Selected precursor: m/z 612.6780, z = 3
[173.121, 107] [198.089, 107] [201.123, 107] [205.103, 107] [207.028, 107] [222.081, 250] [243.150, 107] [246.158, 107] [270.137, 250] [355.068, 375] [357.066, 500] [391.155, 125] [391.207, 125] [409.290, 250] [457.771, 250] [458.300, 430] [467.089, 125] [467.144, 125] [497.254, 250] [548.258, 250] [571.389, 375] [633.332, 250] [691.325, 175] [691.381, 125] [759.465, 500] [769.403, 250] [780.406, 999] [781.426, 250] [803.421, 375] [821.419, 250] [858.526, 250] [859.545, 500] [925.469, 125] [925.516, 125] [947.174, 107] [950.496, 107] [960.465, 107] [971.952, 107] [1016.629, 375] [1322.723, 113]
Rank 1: YATASAIAASAVTSLVLAR [probable]
Modifications: none; Mass error: -1.7 ppm; Share of listed intensity explained: 23%; Bond coverage: 6 of 18
Peak identities:
759.465,y7
458.300,y4
571.389,y5
1016.629,y10
858.526,y8
246.158,y2
960.465,b11-18

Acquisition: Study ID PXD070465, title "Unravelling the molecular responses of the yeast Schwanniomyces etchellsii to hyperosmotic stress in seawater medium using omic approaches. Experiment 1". Proteolytic enzyme: trypsin. The experiment used TripleTOF 6600+ as its mass spectrometer.